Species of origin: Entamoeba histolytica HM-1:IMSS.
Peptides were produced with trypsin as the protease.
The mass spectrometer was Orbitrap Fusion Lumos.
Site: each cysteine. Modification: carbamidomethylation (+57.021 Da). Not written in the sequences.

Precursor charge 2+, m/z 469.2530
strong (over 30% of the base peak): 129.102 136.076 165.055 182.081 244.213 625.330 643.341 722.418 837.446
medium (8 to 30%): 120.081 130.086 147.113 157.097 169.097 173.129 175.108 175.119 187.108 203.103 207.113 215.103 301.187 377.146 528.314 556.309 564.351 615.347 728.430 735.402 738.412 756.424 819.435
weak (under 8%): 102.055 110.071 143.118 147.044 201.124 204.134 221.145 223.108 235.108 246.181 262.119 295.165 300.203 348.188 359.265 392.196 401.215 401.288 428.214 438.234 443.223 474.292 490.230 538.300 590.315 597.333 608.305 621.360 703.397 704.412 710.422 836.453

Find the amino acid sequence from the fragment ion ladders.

The precursor, m/z 469.2530 with charge state 2+, has neutral mass 936.491 Da.

Here is the y series, read from the C-terminus and starting from water plus a proton (19.018):
y1 147.113: +128.095 = K
y2 246.181: +99.068 = V
y3 359.265: +113.084 = L/I
y4 474.292: +115.027 = D
y5 621.360: +147.068 = F
y6 735.402: +114.042 = N
y7 836.453: +101.051 = T
Subtract the last y ion from the whole peptide (MH+): 101.05 = T

Spectrum assigned to TTNFDLVK (calc. 936.492 Da). The masses do not tell L from I, so that choice is not read from the ladders.

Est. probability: 0.99
Peak labels: 129.102 = y1-18; 130.086 = y1-17; 147.113 = y1; 120.081 = immonium F; 735.402 = y6; 175.108 = a2; 203.103 = b2; 621.360 = y5; 246.181 = y2; 474.292 = y4; 836.453 = y7; 359.265 = y3